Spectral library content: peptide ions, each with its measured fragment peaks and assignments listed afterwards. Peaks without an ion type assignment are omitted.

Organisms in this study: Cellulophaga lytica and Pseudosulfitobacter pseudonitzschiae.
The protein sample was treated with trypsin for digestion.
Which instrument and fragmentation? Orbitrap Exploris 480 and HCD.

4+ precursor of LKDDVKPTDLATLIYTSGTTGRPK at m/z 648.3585
(129.102,100) y1-H2O
(803.438,70) y8
(136.076,68) imm(Y)
(705.896,57) b13 2+
(904.486,56) y9
(716.406,49) y7
(640.348,37) b12-H2O 2+
(1067.549,37) y10
(696.892,35) b13-H2O 2+
(762.439,27) b14 2+
(558.337,24) y5
(534.277,21) y10 2+
(571.310,20) b5
(659.383,19) y6
(946.513,19) y18 2+
(452.747,18) y9 2+
(402.223,15) y8 2+
(457.288,14) y4
(783.751,13) y22 3+
(590.820,13) y11 2+
(242.186,13) b2
(699.400,10) b6
(1180.635,9) y11
(785.425,9) y8-H2O
(631.349,8) y18 3+
(598.827,8) b11 2+
(733.405,8) y14 2+
(886.483,8) y9-H2O
(525.269,7) y10-H2O 2+
(472.239,7) b4
Probability: 0.99

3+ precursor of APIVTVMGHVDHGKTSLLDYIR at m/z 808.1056
(1021.532,100) y18 2+
(1071.069,76) y19 2+
(921.472,50) y16 2+
(169.097,41) b2
(282.181,38) b3
(855.951,37) y15 2+
(971.006,33) y17 2+
(141.102,27) a2
(1127.610,27) y20 2+
(451.267,21) y3
(381.249,20) b4
(980.539,19) y8
(651.860,19) y11 2+
(1302.720,18) y11
(183.149,17) int(PI-CO)
(211.144,16) int(PI)
(1165.664,14) y10
(1013.026,14) y18-NH3 2+
(310.213,13) int(PIV)
(827.432,13) y14 2+
(879.494,11) y7
(353.256,10) a4
(563.359,10) b6-H2O
(1062.060,10) y19-H2O 2+
(1417.751,10) y12
(175.119,9) y1
(1012.524,9) y18-H2O 2+
(464.291,8) b5-H2O
(912.468,8) y16-H2O 2+
Probability: 0.99

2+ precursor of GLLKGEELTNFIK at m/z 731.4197
(1050.548,100) y9
(129.102,78) y1-H2O
(589.825,41) y10 2+
(1178.643,30) y10
(120.081,29) imm(F)
(646.367,22) y11 2+
(147.113,21) y1
(242.186,21) y2-H2O
(1055.574,15) b10
(1202.642,14) b11
(171.113,13) b2
(143.118,12) a2
(993.528,12) y8
(260.197,11) y2
(864.482,11) y7
(1032.536,10) y9-H2O
(622.357,10) y5
(722.412,9) precursor-H2O 2+
(130.086,9) y1-NH3
(735.443,8) y6
(284.197,8) b3
(407.265,8) y3
(1315.722,7) b12
(521.311,7) y4
(840.485,7) b8
(1291.728,6) y11
(727.400,6) b7
Probability: 0.99